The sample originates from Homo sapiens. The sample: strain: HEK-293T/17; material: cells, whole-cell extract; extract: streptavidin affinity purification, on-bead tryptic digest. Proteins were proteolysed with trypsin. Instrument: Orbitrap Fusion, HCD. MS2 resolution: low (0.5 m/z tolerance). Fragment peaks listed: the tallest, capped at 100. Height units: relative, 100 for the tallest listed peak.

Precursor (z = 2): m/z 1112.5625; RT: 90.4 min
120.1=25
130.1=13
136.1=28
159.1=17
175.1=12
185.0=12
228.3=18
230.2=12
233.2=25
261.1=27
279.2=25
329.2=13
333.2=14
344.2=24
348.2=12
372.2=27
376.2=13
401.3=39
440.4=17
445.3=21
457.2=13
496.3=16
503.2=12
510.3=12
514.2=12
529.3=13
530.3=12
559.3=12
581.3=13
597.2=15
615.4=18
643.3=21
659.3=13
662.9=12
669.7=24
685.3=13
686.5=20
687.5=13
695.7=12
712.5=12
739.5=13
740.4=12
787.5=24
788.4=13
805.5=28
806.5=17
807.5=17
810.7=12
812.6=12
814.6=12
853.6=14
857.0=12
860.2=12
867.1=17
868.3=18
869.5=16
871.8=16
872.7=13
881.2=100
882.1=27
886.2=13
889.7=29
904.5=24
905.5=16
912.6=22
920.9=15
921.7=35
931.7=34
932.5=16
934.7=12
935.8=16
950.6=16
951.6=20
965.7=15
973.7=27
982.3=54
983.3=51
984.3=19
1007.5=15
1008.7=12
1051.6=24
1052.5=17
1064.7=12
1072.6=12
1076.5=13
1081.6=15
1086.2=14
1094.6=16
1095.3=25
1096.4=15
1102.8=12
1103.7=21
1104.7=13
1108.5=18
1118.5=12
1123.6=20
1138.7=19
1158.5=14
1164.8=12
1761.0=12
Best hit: FLTTPGCNPQLTYTATLPER with an M+1 precursor
Probability: 90%
Source protein: Ubiquitin carboxyl-terminal hydrolase 54 (USP54, Q70EL1); Location: 1556-1575; Protein's organism: Homo sapiens; Precursor neutral mass: 2223.110 Da (M+1 peak)
Marked peaks: 175.1 = y1; 401.3 = y3; 514.2 = y4; 615.4 = y5; 787.5 = y7; 950.6 = y8; 1051.6 = y9; 1761.0 = y16; 881.2 = y16^2; 931.7 = y17^2; 982.3 = y18^2; 261.1 = b2; 496.3 = y4-H2O; 344.2 = b3-H2O; 445.3 = b4-H2O; 233.2 = a2; 686.5 = y6 or y12-H2O^2; 136.1 = Imm-Y; 788.4 = y7 13C; 1052.5 = y9 13C